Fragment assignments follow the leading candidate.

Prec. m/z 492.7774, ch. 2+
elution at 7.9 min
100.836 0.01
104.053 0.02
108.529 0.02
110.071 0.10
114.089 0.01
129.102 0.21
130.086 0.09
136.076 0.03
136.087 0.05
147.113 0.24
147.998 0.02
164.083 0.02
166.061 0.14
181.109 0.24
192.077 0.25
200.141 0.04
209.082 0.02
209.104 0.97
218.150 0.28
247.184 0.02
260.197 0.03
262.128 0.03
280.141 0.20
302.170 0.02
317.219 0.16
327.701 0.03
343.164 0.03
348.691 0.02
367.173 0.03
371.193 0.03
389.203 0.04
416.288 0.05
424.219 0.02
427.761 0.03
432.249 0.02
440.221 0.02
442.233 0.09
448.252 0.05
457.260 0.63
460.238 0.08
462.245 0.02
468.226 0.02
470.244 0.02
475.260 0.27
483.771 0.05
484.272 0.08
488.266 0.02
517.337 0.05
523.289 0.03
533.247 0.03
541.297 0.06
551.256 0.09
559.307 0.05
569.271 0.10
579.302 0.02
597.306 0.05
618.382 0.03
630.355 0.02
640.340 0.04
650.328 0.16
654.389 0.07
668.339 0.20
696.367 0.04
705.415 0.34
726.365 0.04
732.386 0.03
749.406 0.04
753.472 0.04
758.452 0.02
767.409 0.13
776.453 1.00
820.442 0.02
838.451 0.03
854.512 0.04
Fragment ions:
ion	m/z
y1	147.11
y2	218.15
y3	317.22
y4	416.29
y5	517.34
y6	618.38
y7	705.42
y8	776.45
y9²⁺	457.26
b2	209.10
b3	280.14
b4	367.17
b5	468.23
b6	569.27
b7	668.34
b8	767.41
b9	838.45
y1-H2O	129.10
y1-NH3	130.09
y2-H2O	200.14
y9-H2O²⁺	448.25
b3-H2O	262.13
b6-H2O	551.26
b7-H2O	650.33
b9-H2O	820.44
a2	181.11
a7	640.34
precursor-H2O²⁺	483.77
int TTV	302.17
int STTV	389.20
immonium H	110.07
Best match: AHASTTVVAK
Probability correct: 99%
Error: +0.3 ppm
Backbone bonds with an ion: 9 of 9
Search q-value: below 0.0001
Source protein: Phosphoglycerate kinase (pgk, F0RHC6)
Taxon: Cellulophaga lytica
Neutral mass: 983.540 Da

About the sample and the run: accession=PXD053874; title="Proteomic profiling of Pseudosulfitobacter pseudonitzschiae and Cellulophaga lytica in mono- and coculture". The study covers Cellulophaga lytica and Pseudosulfitobacter pseudonitzschiae. The peptides come from proteins digested with trypsin. Instrument = Orbitrap Exploris 480; fragmentation = HCD.